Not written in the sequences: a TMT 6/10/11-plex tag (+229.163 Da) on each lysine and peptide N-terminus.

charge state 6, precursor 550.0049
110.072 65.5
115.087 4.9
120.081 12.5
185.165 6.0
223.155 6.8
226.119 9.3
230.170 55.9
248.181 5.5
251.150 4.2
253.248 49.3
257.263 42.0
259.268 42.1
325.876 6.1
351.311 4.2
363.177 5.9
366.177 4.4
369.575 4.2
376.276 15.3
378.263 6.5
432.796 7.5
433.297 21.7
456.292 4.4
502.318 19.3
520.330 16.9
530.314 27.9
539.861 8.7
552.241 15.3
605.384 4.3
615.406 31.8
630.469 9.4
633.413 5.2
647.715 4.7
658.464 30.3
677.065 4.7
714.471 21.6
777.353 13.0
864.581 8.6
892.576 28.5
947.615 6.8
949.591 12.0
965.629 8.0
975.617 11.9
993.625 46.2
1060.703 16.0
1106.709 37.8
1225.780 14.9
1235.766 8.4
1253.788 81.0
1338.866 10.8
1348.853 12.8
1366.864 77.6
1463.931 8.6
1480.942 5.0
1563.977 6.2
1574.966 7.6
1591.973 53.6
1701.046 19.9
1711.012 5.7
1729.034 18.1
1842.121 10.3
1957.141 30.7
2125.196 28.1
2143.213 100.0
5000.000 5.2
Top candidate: unknown
Precursor neutral mass: 3293.986 Da

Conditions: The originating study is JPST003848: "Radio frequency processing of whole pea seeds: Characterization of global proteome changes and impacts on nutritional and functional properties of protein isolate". Material from Lathyrus oleraceus subsp. oleraceus was analysed. Conditions of this sample: material: seed protein isolate. enzyme=trypsin. Spectra were acquired on Q Exactive.